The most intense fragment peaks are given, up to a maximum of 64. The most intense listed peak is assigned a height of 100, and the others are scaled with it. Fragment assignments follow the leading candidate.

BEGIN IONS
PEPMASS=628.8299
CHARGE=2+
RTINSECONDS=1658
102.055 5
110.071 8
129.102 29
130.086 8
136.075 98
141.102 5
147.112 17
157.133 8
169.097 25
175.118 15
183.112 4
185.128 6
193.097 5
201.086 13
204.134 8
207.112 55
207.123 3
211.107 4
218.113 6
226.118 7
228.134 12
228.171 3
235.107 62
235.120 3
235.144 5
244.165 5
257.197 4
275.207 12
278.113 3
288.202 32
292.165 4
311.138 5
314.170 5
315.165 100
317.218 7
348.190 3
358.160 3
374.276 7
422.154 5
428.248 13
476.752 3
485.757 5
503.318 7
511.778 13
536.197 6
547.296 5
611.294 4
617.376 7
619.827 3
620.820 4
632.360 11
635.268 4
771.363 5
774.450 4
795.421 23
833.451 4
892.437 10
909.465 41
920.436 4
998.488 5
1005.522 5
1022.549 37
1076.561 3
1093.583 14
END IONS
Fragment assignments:
- imm(E), 102.055
- y1-H2O, 129.102
- y1-NH3, 130.086
- imm(Y), 136.075
- y1, 147.112
- int. AL-CO, 157.133
- int. AL, 185.128
- a2, 207.112
- int. LN, 228.134
- int. VK, 228.171
- b2, 235.107
- y2-H2O, 257.197
- y2, 275.207
- int. NY, 278.113
- b3, 348.190
- int. EEV, 358.160
- y3, 374.276
- int. YEE, 422.154
- y4, 503.318
- y8(2+), 511.778
- int. NYEE, 536.197
- y9(2+), 547.296
- parent-H2O(2+), 619.827
- y5, 632.360
- y6, 795.421
- y7-NH3, 892.437
- y7, 909.465
- y8-NH3, 1005.522
- y8, 1022.549
- y9-NH3, 1076.561
- y9, 1093.583
ID: YALNYEEVKK
Posterior probability: 0.99
Modifications: none; Precursor error: +0.3 ppm; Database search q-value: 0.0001; From protein: 40S ribosomal protein S4 (LOC116290685, A0A6P8HDA6)

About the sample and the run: The origin of the sample is Actinia fragacea. The sample: material: nematocysts; extract: SDT buffer protein extract, trypsin digest. For digestion, trypsin was used. For these measurements the instrument was Q Exactive HF.